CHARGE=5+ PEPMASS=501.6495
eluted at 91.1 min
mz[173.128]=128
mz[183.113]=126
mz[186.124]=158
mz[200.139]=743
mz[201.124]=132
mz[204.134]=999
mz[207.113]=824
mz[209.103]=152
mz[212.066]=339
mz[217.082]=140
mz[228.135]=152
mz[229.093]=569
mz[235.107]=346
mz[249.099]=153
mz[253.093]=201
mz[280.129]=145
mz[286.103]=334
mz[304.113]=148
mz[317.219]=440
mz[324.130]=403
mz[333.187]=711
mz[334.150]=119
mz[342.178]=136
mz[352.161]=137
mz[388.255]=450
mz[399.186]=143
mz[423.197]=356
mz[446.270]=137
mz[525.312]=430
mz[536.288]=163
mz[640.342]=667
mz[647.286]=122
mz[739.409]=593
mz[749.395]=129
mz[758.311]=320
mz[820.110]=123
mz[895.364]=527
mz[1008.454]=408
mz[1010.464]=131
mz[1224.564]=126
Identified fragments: none
Possible sequences: no peptide assigned

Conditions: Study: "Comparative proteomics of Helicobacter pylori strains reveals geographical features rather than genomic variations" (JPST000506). The sample: organism: Helicobacter pylori. enzyme=trypsin.